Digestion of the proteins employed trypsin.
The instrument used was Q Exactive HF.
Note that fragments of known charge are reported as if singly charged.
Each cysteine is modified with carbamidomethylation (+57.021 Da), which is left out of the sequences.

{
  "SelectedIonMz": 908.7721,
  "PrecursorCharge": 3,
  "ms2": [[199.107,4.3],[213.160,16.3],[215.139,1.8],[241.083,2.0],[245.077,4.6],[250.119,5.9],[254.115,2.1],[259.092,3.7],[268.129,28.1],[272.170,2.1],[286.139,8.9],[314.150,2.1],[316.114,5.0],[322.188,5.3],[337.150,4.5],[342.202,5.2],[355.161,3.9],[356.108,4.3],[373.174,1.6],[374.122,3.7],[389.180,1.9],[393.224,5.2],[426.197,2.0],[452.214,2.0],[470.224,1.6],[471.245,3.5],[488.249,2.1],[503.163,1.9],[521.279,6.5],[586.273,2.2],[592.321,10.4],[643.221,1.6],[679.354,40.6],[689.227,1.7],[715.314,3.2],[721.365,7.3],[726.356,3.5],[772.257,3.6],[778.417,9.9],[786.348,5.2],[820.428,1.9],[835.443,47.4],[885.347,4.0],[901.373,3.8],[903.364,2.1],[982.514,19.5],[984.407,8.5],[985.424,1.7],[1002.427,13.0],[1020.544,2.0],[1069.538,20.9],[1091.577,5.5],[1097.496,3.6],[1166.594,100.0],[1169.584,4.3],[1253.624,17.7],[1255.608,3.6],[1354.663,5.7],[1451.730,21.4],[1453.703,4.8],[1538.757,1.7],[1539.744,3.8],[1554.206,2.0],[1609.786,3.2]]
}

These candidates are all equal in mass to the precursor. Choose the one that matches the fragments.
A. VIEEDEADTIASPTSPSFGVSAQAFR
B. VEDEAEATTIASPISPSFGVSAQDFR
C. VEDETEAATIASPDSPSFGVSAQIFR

VIEEDEADTIASPTSPSFGVSAQAFR, option A.

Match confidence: 0.99
Assigned peaks:
- internal-PT, 199.11
- b2, 213.16
- internal-TI, 215.14
- internal-EE-H2O, 241.08
- internal-ED, 245.08
- internal-EE, 259.09
- internal-SPT-H2O, 268.13
- internal-SPT, 286.14
- internal-DEA, 316.11
- y2, 322.19
- b3, 342.20
- internal-EED-H2O, 356.11
- internal-SPTS, 373.17
- internal-EED, 374.12
- internal-PSFG, 389.18
- y3, 393.22
- internal-PTSPS, 470.22
- b4, 471.25
- internal-PSFGV, 488.25
- internal-EEDE, 503.16
- y4, 521.28
- b5, 586.27
- y5, 592.32
- y6, 679.35
- b6, 715.31
- y7, 778.42
- b7, 786.35
- y8, 835.44
- b8, 901.37
- y9, 982.51
- b9-H2O, 984.41
- b9, 1002.43
- y10, 1069.54
- b10-H2O, 1097.50
- y11, 1166.59
- y12, 1253.62
- y13, 1354.66
- y14, 1451.73
- y15, 1538.76
- y16, 1609.79